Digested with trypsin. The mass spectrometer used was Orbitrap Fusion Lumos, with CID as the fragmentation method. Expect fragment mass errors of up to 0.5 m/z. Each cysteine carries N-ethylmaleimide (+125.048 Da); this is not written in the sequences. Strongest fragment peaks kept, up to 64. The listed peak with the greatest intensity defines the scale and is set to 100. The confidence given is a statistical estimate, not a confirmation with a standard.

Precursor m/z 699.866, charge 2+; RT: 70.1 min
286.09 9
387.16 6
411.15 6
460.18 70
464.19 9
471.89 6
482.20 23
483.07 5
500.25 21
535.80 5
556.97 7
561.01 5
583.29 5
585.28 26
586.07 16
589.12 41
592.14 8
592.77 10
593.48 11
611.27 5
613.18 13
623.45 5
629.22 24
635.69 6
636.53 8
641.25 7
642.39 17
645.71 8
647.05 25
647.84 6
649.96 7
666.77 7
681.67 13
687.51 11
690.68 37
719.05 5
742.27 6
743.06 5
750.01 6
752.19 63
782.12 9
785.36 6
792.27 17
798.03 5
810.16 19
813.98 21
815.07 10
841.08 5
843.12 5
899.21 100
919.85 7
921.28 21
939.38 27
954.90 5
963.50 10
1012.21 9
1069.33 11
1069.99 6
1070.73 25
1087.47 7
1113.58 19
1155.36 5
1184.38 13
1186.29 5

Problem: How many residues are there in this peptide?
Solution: It has 12 residues.

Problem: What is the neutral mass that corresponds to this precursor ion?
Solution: Applying (m/z − 1.00728) × 2 yields 1397.717 Da.

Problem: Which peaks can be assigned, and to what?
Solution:
m/z 460.18: y4
m/z 589.12: y5 +E
m/z 752.19: y6 +Y
m/z 899.21: y7 +F
m/z 1012.21: y8 +L
m/z 1113.58: y9 +T
m/z 1184.38: y10 +A
m/z 592.77: y10^2
m/z 286.09: b3 +TLA
m/z 387.16: b4 +T
m/z 500.25: b5 +L
m/z 647.05: b6 +F
m/z 810.16: b7 +Y
m/z 939.38: b8 +E
m/z 482.20: b5-18
m/z 629.22: b6-18
m/z 792.27: b7-18
m/z 921.28: b8-18
m/z 690.68: prec-18^2
m/z 483.07: b5-18 isotope

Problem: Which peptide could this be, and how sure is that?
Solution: TLATLFYEPSTR
Confidence: very high, 99%

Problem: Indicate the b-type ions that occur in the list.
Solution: b3, b4, b5, b6, b7 and b8.

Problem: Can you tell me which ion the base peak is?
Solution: The ion at m/z 899.21 is y7, corresponding to the last 7 residues (FYEPSTR), charge 1+.

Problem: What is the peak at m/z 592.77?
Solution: Assignment for m/z 592.77: y10^2, i.e. the last 10 residues (ATLFYEPSTR), charge 2+.